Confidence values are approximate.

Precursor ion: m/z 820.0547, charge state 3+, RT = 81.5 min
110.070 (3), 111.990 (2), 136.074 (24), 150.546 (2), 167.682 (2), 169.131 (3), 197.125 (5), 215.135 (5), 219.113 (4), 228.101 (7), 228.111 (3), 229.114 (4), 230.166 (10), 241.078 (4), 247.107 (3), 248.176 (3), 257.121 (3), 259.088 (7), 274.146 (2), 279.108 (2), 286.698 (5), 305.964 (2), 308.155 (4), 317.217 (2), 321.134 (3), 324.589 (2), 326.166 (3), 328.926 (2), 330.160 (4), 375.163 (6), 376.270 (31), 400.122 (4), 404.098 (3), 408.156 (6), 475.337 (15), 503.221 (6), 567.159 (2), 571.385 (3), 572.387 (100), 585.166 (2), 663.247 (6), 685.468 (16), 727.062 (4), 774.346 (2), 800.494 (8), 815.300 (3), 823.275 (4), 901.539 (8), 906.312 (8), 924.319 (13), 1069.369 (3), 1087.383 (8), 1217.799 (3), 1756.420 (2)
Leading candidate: M(ox)VQQC(cam)C(cam)TYVEEITDLPVK(tmt) (confidence 0.99)
Formula: C102[13C]4H173N24[15N]O35S3; Matched intensity: 81%; Cleavages seen: 13 of 17; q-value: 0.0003; Species: Mus musculus; Order not shown by the fragments: M1-V2, V9-I12
Ion assignments:
110.070 3 ?
111.990 2 ?
136.074 24 imm Y
150.546 2 ?
167.682 2 ?
169.131 3 int. PV-CO
197.125 5 int. PV
215.135 5 int. IT
219.113 4 a2
228.101 7 ?
228.111 3 ?
229.114 4 int. VE
230.166 10 tag ion
241.078 4 int. EE-H2O
247.107 3 b2
248.176 3 ?
257.121 3 int. QQ
259.088 7 int. EE
274.146 2 ?
279.108 2 ?
286.698 5 y3^2+
305.964 2 ?
308.155 4 ?
317.217 2 ?
321.134 3 ?
324.589 2 ?
326.166 3 int. DLP
328.926 2 ?
330.160 4 int. ITD
375.163 6 b3
376.270 31 y1
400.122 4 ?
404.098 3 ?
408.156 6 ?
475.337 15 y2
503.221 6 b4
567.159 2 ?
571.385 3 ?
572.387 100 y3
585.166 2 int. C(cam)C(cam)TY
663.247 6 b5
685.468 16 y4
727.062 4 ?
774.346 2 ?
800.494 8 y5
815.300 3 ?
823.275 4 b6
901.539 8 y6
906.312 8 b7-H2O
924.319 13 b7
1069.369 3 b8-H2O
1087.383 8 b8
1217.799 3 ?
1756.420 2 ?

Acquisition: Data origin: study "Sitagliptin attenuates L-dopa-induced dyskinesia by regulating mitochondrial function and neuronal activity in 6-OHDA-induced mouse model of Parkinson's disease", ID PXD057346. Sample species: Mus musculus. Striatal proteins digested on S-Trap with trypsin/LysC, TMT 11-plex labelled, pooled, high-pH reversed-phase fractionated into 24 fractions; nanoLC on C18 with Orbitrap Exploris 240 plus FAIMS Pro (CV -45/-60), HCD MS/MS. Experimental condition: run type: fraction series; material: striatum; mixed conditions: vehicle + L-dopa and sitagliptin + L-dopa; fraction: fraction 03. Protein cleavage by trypsin. Fragment spectra were generated by HCD and measured on Orbitrap Exploris 240.